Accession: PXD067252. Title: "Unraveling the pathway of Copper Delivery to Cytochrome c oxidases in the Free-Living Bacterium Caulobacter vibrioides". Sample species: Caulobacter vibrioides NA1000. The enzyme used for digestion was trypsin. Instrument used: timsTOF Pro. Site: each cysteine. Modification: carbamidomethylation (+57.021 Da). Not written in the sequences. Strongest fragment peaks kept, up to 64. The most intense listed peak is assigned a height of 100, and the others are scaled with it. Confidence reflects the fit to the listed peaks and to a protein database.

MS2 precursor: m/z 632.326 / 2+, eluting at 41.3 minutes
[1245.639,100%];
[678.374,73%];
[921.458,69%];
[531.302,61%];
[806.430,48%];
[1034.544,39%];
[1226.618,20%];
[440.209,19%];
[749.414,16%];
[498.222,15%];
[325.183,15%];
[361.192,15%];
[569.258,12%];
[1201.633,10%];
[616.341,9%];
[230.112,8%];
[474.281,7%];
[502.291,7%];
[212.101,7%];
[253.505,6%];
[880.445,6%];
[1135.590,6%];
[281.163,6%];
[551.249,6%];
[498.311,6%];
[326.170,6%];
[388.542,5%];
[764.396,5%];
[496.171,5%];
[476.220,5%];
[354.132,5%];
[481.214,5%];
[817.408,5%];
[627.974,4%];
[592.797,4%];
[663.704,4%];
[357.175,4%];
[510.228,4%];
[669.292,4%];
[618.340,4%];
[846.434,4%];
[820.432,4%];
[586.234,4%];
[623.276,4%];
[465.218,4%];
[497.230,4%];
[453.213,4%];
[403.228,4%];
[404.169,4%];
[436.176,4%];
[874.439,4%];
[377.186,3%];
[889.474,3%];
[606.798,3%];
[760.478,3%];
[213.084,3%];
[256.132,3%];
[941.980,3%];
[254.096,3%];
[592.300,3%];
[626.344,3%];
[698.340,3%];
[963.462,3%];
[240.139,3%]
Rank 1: QTLDGAFGLWR
Conf.: near certain
Competing matches: none
Chemical formula: C58H86N16O16 | Theoretical neutral mass: 1262.6408 Da | Protein match: Alpha2 macroglobulin domain-containing extracellular protein (CCNA_03686, A0A0H3CDR9)
Identified fragments: y2 = 361.19, y3 = 474.28, y4 = 531.30, y5 = 678.37, y6 = 749.41, y7 = 806.43, y8 = 921.46, y9 = 1034.54, y10 = 1135.59, b2 = 230.11, b2-H2O = 212.10, b2-NH3 = 213.08, b3-H2O = 325.18, b3-NH3 = 326.17, b4-H2O = 440.21, b5-H2O = 497.23, b5-NH3 = 498.22, b6-NH3 = 569.26, LDGA internal = 357.18